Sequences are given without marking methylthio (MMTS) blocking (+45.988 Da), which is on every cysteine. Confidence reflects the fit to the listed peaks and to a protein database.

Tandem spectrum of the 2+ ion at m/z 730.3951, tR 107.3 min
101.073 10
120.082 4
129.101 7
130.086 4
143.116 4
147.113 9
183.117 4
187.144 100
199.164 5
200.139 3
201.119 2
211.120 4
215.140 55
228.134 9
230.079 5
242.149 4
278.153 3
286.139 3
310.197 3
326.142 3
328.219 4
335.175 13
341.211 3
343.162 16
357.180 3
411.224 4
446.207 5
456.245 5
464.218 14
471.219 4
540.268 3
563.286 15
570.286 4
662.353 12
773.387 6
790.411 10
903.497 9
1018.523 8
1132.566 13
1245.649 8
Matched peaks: 129.101: y1-H2O | 130.086: y1-NH3 | 147.113: y1 | 187.144: a2 | 200.139: int LN-CO | 215.140: b2 | 228.134: int LN | 230.079: int ND | 242.149: int LQ | 278.153: y2 | 286.139: int VEG | 328.219: b3 | 335.175: y3 | 343.162: int LND | 357.180: int DLQ | 446.207: y4-H2O | 456.245: int LLND | 464.218: y4 | 471.219: int NDLQ | 540.268: b5-NH3 | 563.286: y5 | 662.353: y6 | 773.387: y7-NH3 | 790.411: y7 | 903.497: y8 | 1018.523: y9 | 1132.566: y10 | 1245.649: y11
Peptide candidates:
* TLLNDLQVVEGMK	0.99
Monoisotopic mass: 1458.7752 Da | Mass error: +0.3 ppm | Cleavages seen: 11 of 12 | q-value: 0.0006 | Observed mass: 1458.776 Da | Stretches of unproven order: T1-L2

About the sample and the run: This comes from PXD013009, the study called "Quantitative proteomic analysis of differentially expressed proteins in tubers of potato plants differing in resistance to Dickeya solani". Species sampled: Solanum tuberosum. Recorded for this sample: material: tuber tissue. The protease here was trypsin. The instrument was Q Exactive.